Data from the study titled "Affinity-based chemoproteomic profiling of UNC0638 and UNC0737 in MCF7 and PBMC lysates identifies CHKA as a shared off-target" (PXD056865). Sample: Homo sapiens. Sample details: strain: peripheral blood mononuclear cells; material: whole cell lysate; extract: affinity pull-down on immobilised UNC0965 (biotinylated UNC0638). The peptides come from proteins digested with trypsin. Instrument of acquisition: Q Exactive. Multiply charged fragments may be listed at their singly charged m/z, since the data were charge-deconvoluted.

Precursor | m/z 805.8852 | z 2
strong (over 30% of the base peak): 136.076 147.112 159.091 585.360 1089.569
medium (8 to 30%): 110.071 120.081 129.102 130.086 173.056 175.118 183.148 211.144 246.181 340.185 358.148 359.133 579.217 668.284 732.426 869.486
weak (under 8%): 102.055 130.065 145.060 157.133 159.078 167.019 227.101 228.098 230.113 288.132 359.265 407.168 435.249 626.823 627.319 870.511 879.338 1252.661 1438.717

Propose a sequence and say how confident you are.
[Carbamyl]-EWYGYHFPELVK (confidence 90%)

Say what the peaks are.
159.091 -> imm W, 147.112 -> y1, 585.360 -> y5, 1089.569 -> y9, 136.076 -> imm Y, 129.102 -> y1-H2O, 173.056 -> b1, 359.133 -> b2, 130.086 -> y1-NH3, 732.426 -> y6, 246.181 -> y2, 110.071 -> imm H, 340.185 -> internal-PEL, 120.081 -> imm F, 358.148 -> internal-GYH, 869.486 -> y7, 579.217 -> b4, 1438.717 -> y11, 227.101 -> internal-PE, 359.265 -> y3, 145.060 -> a1, 627.319 -> y10^2+i, 407.168 -> internal-WYG, 879.338 -> b6, 102.055 -> imm E, 626.823 -> y10^2, 435.249 -> y7^2

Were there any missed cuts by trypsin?
Missed sites: 0.